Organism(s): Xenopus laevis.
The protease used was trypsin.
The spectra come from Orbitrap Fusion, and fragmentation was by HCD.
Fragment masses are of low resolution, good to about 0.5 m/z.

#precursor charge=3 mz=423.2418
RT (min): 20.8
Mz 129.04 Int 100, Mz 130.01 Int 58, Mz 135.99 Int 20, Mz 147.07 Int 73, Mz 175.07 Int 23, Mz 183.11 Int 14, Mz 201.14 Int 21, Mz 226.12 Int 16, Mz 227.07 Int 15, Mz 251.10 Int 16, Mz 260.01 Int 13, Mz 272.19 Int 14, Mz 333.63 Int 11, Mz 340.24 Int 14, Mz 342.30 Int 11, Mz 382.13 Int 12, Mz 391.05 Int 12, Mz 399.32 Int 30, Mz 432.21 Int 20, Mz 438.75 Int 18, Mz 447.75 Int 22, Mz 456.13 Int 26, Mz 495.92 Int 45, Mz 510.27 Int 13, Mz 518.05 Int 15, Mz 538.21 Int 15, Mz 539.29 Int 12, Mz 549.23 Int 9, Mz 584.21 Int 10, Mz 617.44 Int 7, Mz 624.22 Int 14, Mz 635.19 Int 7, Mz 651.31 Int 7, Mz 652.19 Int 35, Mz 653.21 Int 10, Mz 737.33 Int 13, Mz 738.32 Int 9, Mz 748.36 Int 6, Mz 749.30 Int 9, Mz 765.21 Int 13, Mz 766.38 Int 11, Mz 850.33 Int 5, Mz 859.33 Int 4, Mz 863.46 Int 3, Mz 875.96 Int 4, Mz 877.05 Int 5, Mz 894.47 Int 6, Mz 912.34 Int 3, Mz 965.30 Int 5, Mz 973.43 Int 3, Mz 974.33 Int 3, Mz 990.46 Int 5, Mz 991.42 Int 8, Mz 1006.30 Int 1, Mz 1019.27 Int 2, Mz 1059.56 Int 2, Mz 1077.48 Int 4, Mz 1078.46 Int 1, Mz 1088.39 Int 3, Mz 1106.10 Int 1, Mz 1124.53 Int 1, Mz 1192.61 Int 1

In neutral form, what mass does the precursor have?
Take the m/z, subtract 1.00728, multiply what remains by 3, and you get 1266.704 Da.

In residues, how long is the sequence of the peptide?
Length: 11 residues.

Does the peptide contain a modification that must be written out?
None.

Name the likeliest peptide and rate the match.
{"QDLNGRPLNIK": 0.99}

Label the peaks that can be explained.
147.07: y1
260.01: y2
584.21: y5
399.32: y7^2
456.13: y8^2
894.47: b8
447.75: b8^2
129.04: y1-18
226.12: b2-18
340.24: b3-17
510.27: b5-18
333.63: b6-18^2
382.13: b7-18^2
438.75: b8-18^2
990.46: b9-18
495.92: b9-18^2
391.05: b7^2 or y7-17^2